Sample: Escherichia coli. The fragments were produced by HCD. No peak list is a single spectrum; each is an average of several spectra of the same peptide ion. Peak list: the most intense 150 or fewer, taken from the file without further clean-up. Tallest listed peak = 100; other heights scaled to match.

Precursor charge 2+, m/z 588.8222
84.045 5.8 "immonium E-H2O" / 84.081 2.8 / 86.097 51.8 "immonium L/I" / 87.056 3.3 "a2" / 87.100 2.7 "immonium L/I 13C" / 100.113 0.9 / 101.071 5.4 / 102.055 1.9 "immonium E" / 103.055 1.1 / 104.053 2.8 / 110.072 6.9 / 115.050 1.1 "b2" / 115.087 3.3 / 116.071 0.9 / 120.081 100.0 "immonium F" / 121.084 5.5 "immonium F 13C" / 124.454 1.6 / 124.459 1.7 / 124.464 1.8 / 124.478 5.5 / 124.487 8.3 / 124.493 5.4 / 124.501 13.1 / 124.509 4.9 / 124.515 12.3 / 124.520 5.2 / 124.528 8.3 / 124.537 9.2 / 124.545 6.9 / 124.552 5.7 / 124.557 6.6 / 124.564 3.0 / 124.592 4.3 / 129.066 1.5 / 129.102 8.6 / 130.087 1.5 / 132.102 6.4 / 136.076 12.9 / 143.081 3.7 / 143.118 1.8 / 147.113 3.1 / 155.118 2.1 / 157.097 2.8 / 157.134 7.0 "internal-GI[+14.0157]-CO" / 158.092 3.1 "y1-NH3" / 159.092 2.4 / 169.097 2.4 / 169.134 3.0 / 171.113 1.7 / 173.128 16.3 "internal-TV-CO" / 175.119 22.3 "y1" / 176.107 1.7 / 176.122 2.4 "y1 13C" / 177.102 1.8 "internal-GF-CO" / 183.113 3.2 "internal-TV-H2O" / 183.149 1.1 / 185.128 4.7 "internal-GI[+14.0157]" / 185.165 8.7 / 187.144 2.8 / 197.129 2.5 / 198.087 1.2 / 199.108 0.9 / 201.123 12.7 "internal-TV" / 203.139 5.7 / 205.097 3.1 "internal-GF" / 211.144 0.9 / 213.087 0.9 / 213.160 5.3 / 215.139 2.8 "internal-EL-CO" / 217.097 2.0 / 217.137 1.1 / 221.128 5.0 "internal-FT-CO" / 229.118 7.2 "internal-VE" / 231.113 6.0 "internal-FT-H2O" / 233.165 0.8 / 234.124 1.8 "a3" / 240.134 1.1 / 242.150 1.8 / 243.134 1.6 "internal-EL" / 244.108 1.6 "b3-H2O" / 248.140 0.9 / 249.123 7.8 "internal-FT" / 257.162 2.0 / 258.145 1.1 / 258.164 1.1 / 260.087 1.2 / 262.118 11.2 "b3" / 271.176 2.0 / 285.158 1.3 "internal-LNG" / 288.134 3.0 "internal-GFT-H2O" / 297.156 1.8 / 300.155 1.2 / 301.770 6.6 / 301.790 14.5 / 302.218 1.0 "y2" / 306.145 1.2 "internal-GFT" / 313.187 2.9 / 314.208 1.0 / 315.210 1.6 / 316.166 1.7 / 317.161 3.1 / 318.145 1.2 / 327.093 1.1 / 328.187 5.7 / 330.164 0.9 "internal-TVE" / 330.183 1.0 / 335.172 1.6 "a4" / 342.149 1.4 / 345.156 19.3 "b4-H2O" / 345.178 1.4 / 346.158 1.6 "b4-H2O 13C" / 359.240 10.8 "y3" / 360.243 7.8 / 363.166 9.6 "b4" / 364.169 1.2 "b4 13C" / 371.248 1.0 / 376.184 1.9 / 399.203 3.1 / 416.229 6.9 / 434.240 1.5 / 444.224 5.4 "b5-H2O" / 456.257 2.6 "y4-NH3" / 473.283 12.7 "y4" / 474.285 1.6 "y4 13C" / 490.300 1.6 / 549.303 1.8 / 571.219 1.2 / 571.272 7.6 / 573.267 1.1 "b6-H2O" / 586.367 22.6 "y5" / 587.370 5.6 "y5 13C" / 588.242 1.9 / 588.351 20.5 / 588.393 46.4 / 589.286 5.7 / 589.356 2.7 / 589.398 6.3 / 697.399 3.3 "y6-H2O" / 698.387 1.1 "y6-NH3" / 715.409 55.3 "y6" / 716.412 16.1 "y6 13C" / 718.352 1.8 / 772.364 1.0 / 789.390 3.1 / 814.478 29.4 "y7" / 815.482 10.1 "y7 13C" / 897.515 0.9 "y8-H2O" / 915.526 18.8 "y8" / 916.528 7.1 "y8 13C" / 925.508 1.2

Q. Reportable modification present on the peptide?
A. Yes. On the peptide: methylation on I10.

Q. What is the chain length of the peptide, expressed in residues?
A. Its length is 11 residues.

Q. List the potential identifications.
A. GGFTVELNGI[+14.0157]R (secure, 99%)

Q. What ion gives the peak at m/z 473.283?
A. The annotation at m/z 473.283 is y4, which stands for the last 4 residues (NGIR), charge 1+.

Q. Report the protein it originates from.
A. Small ribosomal subunit protein bS1 (rpsA, P0AG67), residues 118 to 128.

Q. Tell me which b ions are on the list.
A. b2, b3 and b4.